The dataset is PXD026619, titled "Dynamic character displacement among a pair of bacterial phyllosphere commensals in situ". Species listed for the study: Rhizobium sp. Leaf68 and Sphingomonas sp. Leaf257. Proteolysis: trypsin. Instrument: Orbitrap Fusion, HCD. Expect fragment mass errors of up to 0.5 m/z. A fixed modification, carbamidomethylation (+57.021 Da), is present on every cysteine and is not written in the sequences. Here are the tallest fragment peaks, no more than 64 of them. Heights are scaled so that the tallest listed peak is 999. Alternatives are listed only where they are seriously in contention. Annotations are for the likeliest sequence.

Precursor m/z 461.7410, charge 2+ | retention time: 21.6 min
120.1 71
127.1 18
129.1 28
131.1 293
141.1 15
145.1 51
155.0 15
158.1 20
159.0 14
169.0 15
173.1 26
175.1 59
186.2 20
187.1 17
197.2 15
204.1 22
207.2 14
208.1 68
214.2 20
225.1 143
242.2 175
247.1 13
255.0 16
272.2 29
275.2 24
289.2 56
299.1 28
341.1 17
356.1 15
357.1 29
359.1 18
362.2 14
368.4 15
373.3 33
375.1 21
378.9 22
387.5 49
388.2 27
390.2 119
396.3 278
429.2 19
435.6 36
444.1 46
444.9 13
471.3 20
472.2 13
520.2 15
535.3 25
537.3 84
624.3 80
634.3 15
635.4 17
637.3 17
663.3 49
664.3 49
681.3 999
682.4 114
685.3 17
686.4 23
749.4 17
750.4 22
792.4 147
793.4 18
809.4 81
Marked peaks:
imm F	120.1
y(1)-17	158.1
y(1)	175.1
a(2)	214.2
b(2)-17	225.1
b(2)	242.2
y(2)-17	272.2
y(2)	289.2
b(3)	299.1
y(3)-17	373.3
y(3)	390.2
y(7)-18(2+)	396.3
y(4)	537.3
y(5)	624.3
y(6)-18	663.3
y(6)	681.3
y(6) isotope	682.4
y(7)-17	792.4
y(7)-17 isotope	793.4
y(7)	809.4
Matches:
1. LQGSFTNR: very strong, 99%
Modified residues: none
Calculated mass: 921.4668 Da
Mass error: +0.7 ppm
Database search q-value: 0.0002
Order not fixed by the main ion series: none